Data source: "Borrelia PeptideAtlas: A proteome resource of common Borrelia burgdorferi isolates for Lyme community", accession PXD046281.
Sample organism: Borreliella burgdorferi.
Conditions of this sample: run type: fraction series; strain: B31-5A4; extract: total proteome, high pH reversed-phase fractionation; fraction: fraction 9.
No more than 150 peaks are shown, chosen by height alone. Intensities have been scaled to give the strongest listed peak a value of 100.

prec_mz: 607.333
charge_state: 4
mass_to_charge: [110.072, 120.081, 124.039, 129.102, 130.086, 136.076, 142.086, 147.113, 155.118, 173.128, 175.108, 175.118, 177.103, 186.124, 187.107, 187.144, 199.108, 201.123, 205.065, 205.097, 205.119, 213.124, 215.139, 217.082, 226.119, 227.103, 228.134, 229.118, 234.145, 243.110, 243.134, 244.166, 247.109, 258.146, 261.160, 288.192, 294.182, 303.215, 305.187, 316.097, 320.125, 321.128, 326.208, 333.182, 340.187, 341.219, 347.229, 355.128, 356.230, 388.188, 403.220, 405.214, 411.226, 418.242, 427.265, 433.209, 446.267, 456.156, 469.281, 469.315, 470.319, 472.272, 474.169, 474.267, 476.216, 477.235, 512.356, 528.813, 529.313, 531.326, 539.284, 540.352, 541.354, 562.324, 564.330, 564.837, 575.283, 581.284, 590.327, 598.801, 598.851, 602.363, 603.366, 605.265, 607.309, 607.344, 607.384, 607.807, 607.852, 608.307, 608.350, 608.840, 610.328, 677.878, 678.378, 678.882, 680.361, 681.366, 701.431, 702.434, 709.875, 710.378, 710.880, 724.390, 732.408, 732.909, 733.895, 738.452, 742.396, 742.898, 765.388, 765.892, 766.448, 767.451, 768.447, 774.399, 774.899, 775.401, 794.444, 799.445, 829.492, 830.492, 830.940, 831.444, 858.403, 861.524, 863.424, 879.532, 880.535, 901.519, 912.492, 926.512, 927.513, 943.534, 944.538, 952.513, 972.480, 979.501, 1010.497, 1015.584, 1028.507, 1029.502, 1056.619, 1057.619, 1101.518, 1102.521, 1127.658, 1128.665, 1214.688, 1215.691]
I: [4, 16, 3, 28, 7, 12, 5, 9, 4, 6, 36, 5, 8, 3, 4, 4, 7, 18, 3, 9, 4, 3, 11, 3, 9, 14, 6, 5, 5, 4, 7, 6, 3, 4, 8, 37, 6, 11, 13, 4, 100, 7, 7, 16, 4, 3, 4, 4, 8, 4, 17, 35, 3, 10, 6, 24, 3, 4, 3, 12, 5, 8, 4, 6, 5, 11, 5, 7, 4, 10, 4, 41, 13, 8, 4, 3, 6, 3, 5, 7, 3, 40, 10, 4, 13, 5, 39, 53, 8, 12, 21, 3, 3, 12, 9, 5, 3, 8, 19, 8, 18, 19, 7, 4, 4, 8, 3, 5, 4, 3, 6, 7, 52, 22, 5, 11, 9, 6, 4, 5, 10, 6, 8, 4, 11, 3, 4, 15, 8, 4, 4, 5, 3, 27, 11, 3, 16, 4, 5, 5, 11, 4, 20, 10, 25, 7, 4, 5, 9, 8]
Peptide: KNIIAPELEGM(+15.99)SALNQVAIDRK
Confidence in the match: 99%
Monoisotopic mass: 2425.2999 Da
Intensity explained: 42%
Bond coverage: 18 of 21
Residues the ladder does not order: K1-I3, P6-E7
Peak annotations: 129.10 y1-18 | 130.09 y1-17 | 147.11 y1 | 226.12 b2-17 | 303.22 y2 | 340.19 internal PEL | 341.22 internal NII | 356.23 b3 | 411.23 internal IAPE | 418.24 y3 | 469.32 b4 | 470.32 b4 13C | 472.27 y8^2+ | 512.36 a5 | 528.81 y9^2+ | 529.31 y9^2+ 13C | 531.33 y4 | 540.35 b5 | 541.35 b5 13C | 564.33 y10^2+ | 564.84 y10^2+ 13C | 602.36 y5 | 603.37 y5 13C | 677.88 y13-64^2+ | 678.38 y13-64^2+ 13C | 678.88 y13-64^2+ 13C2 | 681.37 y12^2+ | 701.43 y6 | 702.43 y6 13C | 709.88 y13^2+ | 710.38 y13^2+ 13C | 710.88 y13^2+ 13C2 | 738.45 a7 | 742.40 b14^2+ | 742.90 b14^2+ 13C | 765.39 y14-18^2+ | 765.89 y14-18^2+ 13C | 766.45 b7 | 767.45 b7 13C | 768.45 b7 13C2 | 774.40 y14^2+ | 774.90 y14^2+ 13C | 775.40 y14^2+ 13C2 | 829.49 y7 | 830.49 y7 13C | 830.94 y15^2+ | 831.44 y15^2+ 13C | 861.52 b8-18 | 879.53 b8 | 880.54 b8 13C | 926.51 y8-17 | 927.51 y8-17 13C | 943.53 y8 | 944.54 y8 13C | 979.50 y18^2+ | 1056.62 y9 | 1057.62 y9 13C | 1127.66 y10 | 1128.67 y10 13C | 1214.69 y11 | 1215.69 y11 13C